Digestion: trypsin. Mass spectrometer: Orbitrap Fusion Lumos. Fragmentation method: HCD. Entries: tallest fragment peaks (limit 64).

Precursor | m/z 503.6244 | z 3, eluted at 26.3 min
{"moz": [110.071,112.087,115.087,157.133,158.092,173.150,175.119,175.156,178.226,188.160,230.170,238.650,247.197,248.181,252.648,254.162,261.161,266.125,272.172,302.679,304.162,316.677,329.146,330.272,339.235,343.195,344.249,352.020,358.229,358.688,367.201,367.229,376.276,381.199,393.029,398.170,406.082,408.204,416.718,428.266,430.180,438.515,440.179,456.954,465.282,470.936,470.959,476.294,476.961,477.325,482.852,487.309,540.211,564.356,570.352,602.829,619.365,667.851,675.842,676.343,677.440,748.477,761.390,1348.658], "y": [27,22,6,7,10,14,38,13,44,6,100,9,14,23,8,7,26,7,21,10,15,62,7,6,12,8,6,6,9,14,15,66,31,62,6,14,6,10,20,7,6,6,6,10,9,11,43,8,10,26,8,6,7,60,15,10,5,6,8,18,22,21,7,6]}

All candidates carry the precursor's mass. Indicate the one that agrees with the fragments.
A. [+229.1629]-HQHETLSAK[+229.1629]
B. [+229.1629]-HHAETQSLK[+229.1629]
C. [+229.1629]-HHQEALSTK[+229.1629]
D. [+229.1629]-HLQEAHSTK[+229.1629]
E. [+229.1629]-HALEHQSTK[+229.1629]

Candidate C, [+229.1629]-HHQEALSTK[+229.1629]. Totals of matched b and y ions: 6 for A, 3 for B, 11 for C, 4 for D and 4 for E.

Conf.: firm
Matched peaks: {"intact tag": 230.170, "b1": 367.229, "b3(2+)": 316.677, "b4(2+)": 381.199, "y3": 564.356, "y1": 376.276, "imm(H)": 110.071, "y2": 477.325, "y4": 677.440, "y5": 748.477, "b5(2+)": 416.718, "a1": 339.235, "b5-NH3(2+)": 408.204, "b2(2+)": 252.648, "a2": 476.294, "b4": 761.390, "internal-QEA": 329.146}